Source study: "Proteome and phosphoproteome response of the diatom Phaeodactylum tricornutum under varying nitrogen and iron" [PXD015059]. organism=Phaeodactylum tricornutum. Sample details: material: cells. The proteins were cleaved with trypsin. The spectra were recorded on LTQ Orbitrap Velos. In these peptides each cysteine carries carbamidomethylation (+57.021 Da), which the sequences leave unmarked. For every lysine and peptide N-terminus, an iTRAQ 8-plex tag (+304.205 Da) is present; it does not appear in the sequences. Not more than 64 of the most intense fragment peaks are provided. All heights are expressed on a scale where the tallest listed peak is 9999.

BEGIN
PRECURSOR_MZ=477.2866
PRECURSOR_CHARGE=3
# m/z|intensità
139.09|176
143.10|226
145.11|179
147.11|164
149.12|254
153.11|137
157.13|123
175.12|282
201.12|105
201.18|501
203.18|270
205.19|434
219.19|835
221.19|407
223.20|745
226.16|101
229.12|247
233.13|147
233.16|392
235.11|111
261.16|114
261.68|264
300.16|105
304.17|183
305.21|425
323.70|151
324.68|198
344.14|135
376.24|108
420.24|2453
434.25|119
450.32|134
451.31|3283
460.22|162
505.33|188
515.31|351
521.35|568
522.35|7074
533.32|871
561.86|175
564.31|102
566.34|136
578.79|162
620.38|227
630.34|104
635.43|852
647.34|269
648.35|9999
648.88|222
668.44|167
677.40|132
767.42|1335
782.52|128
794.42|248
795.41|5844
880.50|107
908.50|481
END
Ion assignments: y1 +K 451.31, y1^2 226.16, y2 +A 522.35, y2^2 261.68, y3 +I 635.43, b1 +D 420.24, b2 +I 533.32, b3 +D 648.35, b4 +F 795.41, b5 +I 908.50, y5-NH3 880.50, b2-H2O 515.31, b3-H2O 630.34, a2 505.33, a4 767.42, int(ID) 229.12, int(FI-CO) 233.16, int(FI) 261.16, intact tag 305.21
Shortlist:
- DIDFIAK: high, 99%
Mods: only the fixed ones
Formula: C52[13C]14H108N14[15N]2O18
Theoretical neutral mass: 1428.8438 Da
Share of listed intensity explained: 79%
Cleavages seen: 6 of 6
Neutral mass: 1428.838 Da